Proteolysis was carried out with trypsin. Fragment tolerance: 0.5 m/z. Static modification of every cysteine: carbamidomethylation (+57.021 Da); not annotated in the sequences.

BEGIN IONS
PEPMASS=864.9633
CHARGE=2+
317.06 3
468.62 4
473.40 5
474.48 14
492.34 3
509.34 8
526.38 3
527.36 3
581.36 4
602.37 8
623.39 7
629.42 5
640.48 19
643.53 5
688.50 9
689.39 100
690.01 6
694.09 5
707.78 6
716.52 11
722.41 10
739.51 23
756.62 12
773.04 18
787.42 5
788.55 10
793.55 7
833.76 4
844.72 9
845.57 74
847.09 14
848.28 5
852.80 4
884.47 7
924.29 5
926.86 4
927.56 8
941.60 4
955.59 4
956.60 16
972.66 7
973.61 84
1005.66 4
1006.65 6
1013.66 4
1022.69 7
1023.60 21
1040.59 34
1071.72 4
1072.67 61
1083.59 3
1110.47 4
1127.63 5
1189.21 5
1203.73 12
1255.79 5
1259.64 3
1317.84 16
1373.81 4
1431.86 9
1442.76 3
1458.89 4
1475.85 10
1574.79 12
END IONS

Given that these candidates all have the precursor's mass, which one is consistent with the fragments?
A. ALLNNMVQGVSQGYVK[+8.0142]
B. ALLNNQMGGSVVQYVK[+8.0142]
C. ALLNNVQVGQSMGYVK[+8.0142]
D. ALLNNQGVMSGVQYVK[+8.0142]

(A)
Matches among the b and y ions: 21 for A, 9 for B, 12 for C and 12 for D.

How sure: 99%
Peak identities: 474.48 y4+, 509.34 b5-NH3+, 526.38 b5+, 602.37 y5+, 629.42 a6+, 640.48 b6-NH3+, 689.39 y6+, 716.52 y13++, 739.51 b7-NH3+, 756.62 b7+, 773.04 y14++, 788.55 y7+, 845.57 y8+, 884.47 b8+, 941.60 b9+, 955.59 y9-H2O+, 956.60 y9-NH3+, 973.61 y9+, 1022.69 b10-H2O+, 1023.60 b10-NH3+, 1040.59 b10+, 1072.67 y10+, 1127.63 b11+, 1203.73 y11+, 1255.79 b12+, 1317.84 y12+, 1431.86 y13+, 1458.89 b14-NH3+, 1475.85 b14+, 1574.79 b15+